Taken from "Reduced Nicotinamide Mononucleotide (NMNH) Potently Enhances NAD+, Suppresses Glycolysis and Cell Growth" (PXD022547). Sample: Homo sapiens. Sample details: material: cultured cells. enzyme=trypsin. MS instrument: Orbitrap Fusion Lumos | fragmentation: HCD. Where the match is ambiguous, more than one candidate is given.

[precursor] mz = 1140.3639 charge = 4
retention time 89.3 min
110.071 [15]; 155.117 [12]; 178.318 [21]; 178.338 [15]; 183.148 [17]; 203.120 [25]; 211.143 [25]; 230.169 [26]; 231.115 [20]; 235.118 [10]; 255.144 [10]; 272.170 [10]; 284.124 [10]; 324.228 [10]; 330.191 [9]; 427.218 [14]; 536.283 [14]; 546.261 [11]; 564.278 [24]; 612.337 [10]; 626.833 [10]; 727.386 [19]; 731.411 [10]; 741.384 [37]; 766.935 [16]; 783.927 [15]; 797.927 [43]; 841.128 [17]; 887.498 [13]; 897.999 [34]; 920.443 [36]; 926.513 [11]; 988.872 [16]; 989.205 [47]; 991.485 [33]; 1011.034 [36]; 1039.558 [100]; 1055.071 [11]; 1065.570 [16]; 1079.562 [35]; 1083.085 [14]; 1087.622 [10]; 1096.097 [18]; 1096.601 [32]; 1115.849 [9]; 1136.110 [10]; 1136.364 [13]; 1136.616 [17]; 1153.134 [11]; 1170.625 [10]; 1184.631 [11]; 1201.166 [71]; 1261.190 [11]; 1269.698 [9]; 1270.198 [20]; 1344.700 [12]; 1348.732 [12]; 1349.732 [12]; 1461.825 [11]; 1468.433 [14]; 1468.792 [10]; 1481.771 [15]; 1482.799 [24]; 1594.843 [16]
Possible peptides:
1) VMIGENVDEK[+229.1629]HLPTLDHPIIPADYVAIK[+229.1629]APMFSWPR - 0.90
Modified residues: a TMT 6/10/11-plex tag on K10 and a TMT 6/10/11-plex tag on K28; Monoisotopic mass: 4557.4322 Da; From protein: Carbamoyl-phosphate synthase [ammonia], mitochondrial (CPS1, P31327); Neutral mass: 4557.426 Da; Order taken from the database: V1-M2, I3-K10, P13-D16, P18-I19, P21-D23, Y24-V25, P30-W34, P35-R36
Peak labels: 110.07 is immonium H, 183.15 is internal LP-CO, 203.12 is a(2), 211.14 is internal LP, 230.17 is intact tag, 231.12 is b(2), 235.12 is internal HP, 255.14 is y(2)-NH3, 272.17 is y(2), 284.12 is internal PAD, 324.23 is internal PII, 427.22 is internal PTLD, 564.28 is internal PTLDH, 731.41 is y(10)++, 741.38 is b(11)++, 766.94 is y(11)++, 797.93 is b(12)++, 898.00 is y(13)++, 920.44 is y(7), 988.87 is y(24)+++, 989.21 is y(24)+++ 13C, 991.49 is y(8), 1011.03 is b(16)++, 1039.56 is y(16)++, 1079.56 is b(17)++, 1096.10 is y(17)++, 1096.60 is y(17)++ 13C, 1136.11 is p-NH3++++, 1136.36 is p-NH3++++ 13C, 1136.62 is p-NH3++++ 13C2, 1184.63 is b(19)++, 1201.17 is y(19)++, 1261.19 is y(20)-NH3++, 1269.70 is y(20)++, 1270.20 is y(20)++ 13C, 1344.70 is b(10), 1348.73 is y(9), 1349.73 is y(9) 13C, 1461.83 is y(10), 1481.77 is b(11), 1482.80 is y(24)++, 1594.84 is b(12)